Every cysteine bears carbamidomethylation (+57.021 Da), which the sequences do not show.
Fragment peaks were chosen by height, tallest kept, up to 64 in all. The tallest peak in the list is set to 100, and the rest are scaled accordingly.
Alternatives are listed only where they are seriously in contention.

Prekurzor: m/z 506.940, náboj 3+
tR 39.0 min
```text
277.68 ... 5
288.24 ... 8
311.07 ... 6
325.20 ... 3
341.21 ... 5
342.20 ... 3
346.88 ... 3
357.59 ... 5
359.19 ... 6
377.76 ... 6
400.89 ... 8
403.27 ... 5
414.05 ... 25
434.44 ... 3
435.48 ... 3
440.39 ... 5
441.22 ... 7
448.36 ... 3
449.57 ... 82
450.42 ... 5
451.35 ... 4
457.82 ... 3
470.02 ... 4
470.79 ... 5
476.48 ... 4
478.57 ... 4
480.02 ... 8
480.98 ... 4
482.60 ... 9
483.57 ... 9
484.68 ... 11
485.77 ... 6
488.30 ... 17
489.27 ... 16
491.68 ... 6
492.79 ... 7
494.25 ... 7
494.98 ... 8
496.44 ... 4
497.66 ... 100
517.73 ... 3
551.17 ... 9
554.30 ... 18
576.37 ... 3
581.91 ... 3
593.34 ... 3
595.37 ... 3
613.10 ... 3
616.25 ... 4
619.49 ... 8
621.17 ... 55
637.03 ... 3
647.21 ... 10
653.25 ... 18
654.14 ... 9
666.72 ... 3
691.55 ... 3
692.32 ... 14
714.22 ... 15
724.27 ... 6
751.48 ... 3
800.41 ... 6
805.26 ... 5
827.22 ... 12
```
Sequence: HGNEIYIAPSGVQK(+6) [medium]
Observed mass: 1517.798 Da
Peak annotations:
b7^2	414.05
b8^2	449.57
y9^2	484.68
b5	551.17
y6	621.17
y7	692.32
b6	714.22
b7	827.22

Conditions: The sample originates from Mus musculus. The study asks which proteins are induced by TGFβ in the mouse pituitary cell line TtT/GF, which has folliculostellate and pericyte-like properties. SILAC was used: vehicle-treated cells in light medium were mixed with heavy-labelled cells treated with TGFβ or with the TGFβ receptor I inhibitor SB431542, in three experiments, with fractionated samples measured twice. Sample conditions: strain: TtT/GF; material: cultured cells; silac mix: vehicle (light) and SB431542 TGFβ receptor I inhibitor (heavy); fraction: fraction 13. Proteolytic enzyme: trypsin. Data acquired on LTQ Orbitrap. Fragment tolerance: 0.5 m/z.